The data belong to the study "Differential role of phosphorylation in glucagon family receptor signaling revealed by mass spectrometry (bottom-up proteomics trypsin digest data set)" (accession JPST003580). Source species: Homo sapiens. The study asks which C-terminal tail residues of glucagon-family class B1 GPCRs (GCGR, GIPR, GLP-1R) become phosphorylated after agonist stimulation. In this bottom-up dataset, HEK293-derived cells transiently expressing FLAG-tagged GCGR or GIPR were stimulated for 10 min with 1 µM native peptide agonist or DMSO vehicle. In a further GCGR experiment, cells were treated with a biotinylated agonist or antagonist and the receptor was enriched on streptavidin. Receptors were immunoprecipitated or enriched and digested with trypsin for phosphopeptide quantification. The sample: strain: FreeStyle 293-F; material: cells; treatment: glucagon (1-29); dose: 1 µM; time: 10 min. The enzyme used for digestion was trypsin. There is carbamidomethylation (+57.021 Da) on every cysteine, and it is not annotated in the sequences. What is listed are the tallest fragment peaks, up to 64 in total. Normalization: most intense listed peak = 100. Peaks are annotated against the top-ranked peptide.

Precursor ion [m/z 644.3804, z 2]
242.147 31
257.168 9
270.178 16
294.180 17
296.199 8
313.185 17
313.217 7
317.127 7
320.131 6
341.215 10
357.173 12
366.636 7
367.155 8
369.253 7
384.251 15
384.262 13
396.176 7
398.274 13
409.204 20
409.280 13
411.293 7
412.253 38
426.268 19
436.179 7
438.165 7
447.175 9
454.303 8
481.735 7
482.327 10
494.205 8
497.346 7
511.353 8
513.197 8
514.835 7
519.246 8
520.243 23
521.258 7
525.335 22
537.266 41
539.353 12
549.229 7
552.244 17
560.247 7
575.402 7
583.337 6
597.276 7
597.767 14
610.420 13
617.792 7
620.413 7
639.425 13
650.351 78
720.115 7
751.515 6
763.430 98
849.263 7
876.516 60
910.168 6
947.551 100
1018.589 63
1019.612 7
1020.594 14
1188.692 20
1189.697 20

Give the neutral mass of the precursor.
The m/z less the proton mass (1.00728), all multiplied by 2, is 1286.746 Da.

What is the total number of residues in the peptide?
12 amino acid residues.

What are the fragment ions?
y2 +FK 294.180 | y3 +D 409.204 | y4 +Q 537.266 | y5 +I 650.351 | y6 +I 763.430 | y7 +L 876.516 | y8 +A 947.551 | y9 +A 1018.589 | y11 +GL 1188.692 | b3 +VGL 270.178 | b4 +A 341.215 | b5 +A 412.253 | b6 +L 525.335 | b8 +II 751.515 | y4-H2O 519.246 | y4-NH3 520.243 | b7-H2O 620.413 | a6 497.346 | internal IQ 242.147 | internal GLAA 313.185 | internal IQD 357.173 | internal ALII 411.293 | y11 iso1 1189.697

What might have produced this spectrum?
#1 VGLAALIIQDFK | near certain, 99%

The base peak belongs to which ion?
mz=947.551; ion=y8; description=the last 8 residues (ALIIQDFK), charge 1+

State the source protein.
Probable arginine--tRNA ligase, mitochondrial (RARS2, Q5T160), residues 427 to 438.